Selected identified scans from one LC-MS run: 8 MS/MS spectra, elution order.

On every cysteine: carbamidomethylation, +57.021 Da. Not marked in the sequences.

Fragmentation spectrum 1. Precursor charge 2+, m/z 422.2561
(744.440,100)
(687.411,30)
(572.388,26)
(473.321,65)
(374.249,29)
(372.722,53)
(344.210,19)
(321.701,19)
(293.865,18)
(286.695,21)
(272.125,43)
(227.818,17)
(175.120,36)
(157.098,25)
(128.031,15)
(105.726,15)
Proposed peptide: VGDVVAKR
Confidence in the match: 99%
Mods: none
Order not fixed by the main ion series: A6-K7
Annotated peaks:
mz,ion
157.098,b2
175.120,y1
272.125,b3
286.695,y5^2
344.210,y6^2
372.722,y7^2
374.249,y3
473.321,y4
572.388,y5
687.411,y6
744.440,y7

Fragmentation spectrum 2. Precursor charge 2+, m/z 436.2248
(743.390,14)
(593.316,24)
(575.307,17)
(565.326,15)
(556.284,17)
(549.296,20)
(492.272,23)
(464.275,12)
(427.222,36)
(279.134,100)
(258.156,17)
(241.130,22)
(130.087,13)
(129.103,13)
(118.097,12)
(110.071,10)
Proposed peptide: TRPHTPY
Confidence in the match: 95%
Mods: none
Order not fixed by the main ion series: T1-R2, P3-H4, P6-Y7
Annotated peaks:
mz,ion
110.071,Imm-H
241.130,b2-17
258.156,b2
279.134,y2
427.222,parent-18^2
464.275,a4
492.272,b4
575.307,b5-18
593.316,b5

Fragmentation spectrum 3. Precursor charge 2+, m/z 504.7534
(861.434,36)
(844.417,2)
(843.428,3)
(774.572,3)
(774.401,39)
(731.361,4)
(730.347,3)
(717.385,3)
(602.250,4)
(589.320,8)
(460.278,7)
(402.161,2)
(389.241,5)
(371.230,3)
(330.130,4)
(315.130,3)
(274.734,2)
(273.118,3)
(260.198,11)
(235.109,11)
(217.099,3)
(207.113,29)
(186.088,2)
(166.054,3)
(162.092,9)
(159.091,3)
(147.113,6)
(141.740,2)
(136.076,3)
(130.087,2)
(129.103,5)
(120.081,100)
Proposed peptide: FSGQEAELK
Confidence in the match: 99%
Mods: none
Protein's organism: Hypsibius exemplaris
Order not fixed by the main ion series: none
Annotated peaks:
mz,ion
120.081,Imm-F
129.103,y1-18
130.087,y1-17
147.113,y1
186.088,internal GQ
207.113,a2
217.099,b2-18
235.109,b2
260.198,y2
273.118,internal SGQ
315.130,internal GQE
330.130,internal EAE
371.230,y3-18
389.241,y3
402.161,internal SGQE
460.278,y4
589.320,y5
717.385,y6
774.401,y7
843.428,y8-18
861.434,y8

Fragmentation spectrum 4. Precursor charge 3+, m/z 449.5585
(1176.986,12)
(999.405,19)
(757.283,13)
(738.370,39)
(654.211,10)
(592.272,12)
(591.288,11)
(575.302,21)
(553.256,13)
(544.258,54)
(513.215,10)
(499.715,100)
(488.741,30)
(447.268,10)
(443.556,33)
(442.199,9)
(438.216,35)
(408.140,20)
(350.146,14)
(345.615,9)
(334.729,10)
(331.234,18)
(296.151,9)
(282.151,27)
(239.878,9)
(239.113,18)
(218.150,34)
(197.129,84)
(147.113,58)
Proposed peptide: QLETHYEDLAK
Confidence in the match: 99%
Mods: none
Protein's organism: Hypsibius exemplaris
Order not fixed by the main ion series: Q1-L2, E7-D8
Annotated peaks:
mz,ion
147.113,y1
218.150,y2
239.113,internal TH
296.151,b5-18^2
331.234,y3
408.140,internal YED
438.216,y7^2
442.199,b7-18^2
443.556,parent-18^3
488.741,y8^2
499.715,b8-18^2
544.258,y9-18^2
553.256,y9^2
575.302,y5
591.288,b5-18
592.272,b5-17
738.370,y6
999.405,b8-17

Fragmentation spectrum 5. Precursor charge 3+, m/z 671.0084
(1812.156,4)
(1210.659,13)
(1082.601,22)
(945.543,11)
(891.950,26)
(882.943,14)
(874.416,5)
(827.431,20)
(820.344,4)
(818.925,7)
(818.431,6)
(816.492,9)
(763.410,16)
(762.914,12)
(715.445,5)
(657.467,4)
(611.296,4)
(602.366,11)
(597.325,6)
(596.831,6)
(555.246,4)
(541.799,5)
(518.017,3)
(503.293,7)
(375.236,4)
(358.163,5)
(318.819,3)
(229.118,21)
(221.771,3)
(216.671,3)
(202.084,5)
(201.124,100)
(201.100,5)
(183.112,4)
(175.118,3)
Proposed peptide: DLEESNIQHETIVQSLR
Confidence in the match: 99%
Mods: none
Protein's organism: Hypsibius exemplaris
Order not fixed by the main ion series: D1-L2, S5-I7, S15-L16
Annotated peaks:
mz,ion
175.118,y1
201.124,a2
202.084,internal SN
229.118,b2
358.163,b3
375.236,y3
503.293,y4
541.799,y9^2
596.831,y10-18^2
597.325,y10-17^2
602.366,y5
715.445,y6
762.914,y13^2
763.410,y13^2 13C
816.492,y7
818.431,y14-18^2
818.925,y14-17^2
827.431,y14^2
882.943,y15-18^2
891.950,y15^2
945.543,y8
1082.601,y9
1210.659,y10

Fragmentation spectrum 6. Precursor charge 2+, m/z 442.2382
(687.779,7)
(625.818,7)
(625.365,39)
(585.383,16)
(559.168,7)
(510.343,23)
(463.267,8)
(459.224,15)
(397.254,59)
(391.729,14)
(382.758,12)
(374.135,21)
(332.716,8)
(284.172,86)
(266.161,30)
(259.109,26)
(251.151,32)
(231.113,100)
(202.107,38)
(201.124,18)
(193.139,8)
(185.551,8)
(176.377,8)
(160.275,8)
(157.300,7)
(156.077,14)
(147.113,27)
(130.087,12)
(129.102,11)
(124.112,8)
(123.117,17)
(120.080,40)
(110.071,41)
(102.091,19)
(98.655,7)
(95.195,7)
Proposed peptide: [-17.0265]-QFDIIHK
Confidence in the match: 99%
Mods: cyclisation to pyroglutamate on the N-terminus
Protein's organism: Hypsibius exemplaris
Order not fixed by the main ion series: Q1-F2
Annotated peaks:
mz,ion
110.071,Imm-H
120.080,Imm-F
129.102,y1-18
130.087,y1-17
147.113,y1
231.113,a2
251.151,internal IH
259.109,b2
266.161,y2-18
284.172,y2
374.135,b3
397.254,y3
510.343,y4
625.365,y5

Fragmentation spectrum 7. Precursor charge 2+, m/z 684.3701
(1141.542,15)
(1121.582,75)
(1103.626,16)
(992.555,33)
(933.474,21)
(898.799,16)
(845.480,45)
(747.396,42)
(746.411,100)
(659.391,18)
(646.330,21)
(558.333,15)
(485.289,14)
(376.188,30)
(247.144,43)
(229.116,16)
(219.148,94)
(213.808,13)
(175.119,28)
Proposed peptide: FVEFVSTAQAIR
Confidence in the match: 99%
Mods: none
Protein's organism: Hypsibius exemplaris
Order not fixed by the main ion series: F1-V2, A8-I11
Annotated peaks:
mz,ion
175.119,y1
219.148,a2
247.144,b2
376.188,b3
558.333,y5
659.391,y6
746.411,y7
845.480,y8
992.555,y9
1121.582,y10

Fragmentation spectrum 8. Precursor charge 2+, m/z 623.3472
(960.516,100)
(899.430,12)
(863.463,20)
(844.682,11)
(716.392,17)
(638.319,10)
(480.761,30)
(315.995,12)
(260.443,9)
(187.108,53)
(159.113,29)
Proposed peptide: SVVPFLEGLER
Confidence in the match: 90%
Mods: none
Protein's organism: Hypsibius exemplaris
Order not fixed by the main ion series: S1-V2, L6-R11
Annotated peaks:
mz,ion
159.113,a2
187.108,b2
480.761,y8^2
716.392,y6
863.463,y7
960.516,y8

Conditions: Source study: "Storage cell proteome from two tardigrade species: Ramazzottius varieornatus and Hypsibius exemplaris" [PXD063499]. Species in the dataset: Ramazzottius varieornatus and Hypsibius exemplaris. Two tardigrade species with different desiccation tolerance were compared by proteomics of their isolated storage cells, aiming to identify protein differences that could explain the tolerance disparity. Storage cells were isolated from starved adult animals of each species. Conditions of this sample: material: storage cells; treatment: starved 48 h. The proteins underwent trypsin digestion. Fragment spectra were generated by HCD and measured on Orbitrap Exploris 480.